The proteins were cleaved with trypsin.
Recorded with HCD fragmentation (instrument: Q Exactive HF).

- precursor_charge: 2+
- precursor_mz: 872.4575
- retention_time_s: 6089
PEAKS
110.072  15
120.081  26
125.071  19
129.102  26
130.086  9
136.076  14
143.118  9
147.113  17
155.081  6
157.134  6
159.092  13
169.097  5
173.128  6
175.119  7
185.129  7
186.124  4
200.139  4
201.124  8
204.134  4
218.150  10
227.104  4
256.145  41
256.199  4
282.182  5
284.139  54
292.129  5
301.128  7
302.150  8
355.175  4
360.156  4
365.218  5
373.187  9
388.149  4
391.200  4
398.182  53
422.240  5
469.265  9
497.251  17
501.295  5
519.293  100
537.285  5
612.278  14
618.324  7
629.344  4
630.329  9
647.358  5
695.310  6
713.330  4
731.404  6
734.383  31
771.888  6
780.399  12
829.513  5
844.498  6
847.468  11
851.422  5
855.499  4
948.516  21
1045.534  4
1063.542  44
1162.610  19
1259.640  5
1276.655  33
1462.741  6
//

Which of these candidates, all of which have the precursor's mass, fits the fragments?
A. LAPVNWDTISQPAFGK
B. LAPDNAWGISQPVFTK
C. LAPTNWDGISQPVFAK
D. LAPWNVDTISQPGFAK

Which one? D, LAPWNVDTISQPGFAK. b and y ions that find a matching peak: 13 for A, 6 for B, 7 for C and 16 for D.

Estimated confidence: 0.99
Peak identities: 120.081 = Imm-F; 129.102 = y1-H2O+; 130.086 = y1-NH3+; 147.113 = y1+; 155.081 = internal PG; 157.134 = a2+; 159.092 = Imm-W; 169.097 = internal AP; 185.129 = b2+; 200.139 = y2-H2O+; 201.124 = y2-NH3+; 218.150 = y2+; 256.145 = internal PW-CO; 282.182 = b3+; 284.139 = internal PW; 301.128 = internal WN; 302.150 = internal PGF; 355.175 = internal APW; 365.218 = y3+; 373.187 = internal PGFA; 398.182 = internal PWN; 422.240 = y4+; 497.251 = internal PWNV; 519.293 = y5+; 612.278 = internal PWNVD; 630.329 = y6-NH3+; 647.358 = y6+; 713.330 = internal PWNVDT; 734.383 = y7+; 771.888 = y14-NH3++; 780.399 = y14++; 847.468 = y8+; 948.516 = y9+; 1045.534 = y10-H2O+; 1063.542 = y10+; 1162.610 = y11+; 1276.655 = y12+; 1462.741 = y13+